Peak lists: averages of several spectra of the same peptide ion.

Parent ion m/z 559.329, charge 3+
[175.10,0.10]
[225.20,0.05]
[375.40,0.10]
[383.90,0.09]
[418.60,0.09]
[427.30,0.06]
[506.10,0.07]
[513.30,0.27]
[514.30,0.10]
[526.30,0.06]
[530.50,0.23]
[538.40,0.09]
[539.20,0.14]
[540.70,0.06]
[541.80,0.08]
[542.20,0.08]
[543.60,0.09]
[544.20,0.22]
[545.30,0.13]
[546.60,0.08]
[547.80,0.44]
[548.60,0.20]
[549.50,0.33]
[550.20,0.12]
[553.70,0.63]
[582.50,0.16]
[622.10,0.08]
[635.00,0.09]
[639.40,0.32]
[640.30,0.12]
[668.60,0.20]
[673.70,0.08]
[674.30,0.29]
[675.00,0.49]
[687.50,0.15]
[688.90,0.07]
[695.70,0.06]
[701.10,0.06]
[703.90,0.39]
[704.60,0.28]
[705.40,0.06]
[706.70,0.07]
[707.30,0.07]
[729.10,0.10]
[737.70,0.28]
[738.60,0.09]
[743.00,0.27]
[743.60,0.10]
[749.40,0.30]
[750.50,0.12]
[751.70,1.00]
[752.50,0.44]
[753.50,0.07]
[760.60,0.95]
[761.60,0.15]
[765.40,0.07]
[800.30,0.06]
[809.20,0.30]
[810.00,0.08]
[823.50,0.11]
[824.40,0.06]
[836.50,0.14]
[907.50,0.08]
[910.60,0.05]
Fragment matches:
175.10	y1 +R
513.30	y4 +PLQ
383.90	y6²⁺ +PR
547.80	y10²⁺
668.60	y13²⁺ +GPS
703.90	y14²⁺ +A
760.60	y15²⁺ +L
639.40	b7
823.50	b9 +LA
910.60	b10 +S
687.50	b14²⁺
751.70	b15²⁺ +Q
836.50	y7-NH3
553.70	prec-H2O³⁺
514.30	y4+i
640.30	b7+i
824.40	b9+i
Peptide: RLAGPSGLASPRPLQR, probability 99%

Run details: The sample derives from Rattus norvegicus. Ions fragmented via CID. Fragment m/z values are accurate only to about 0.5.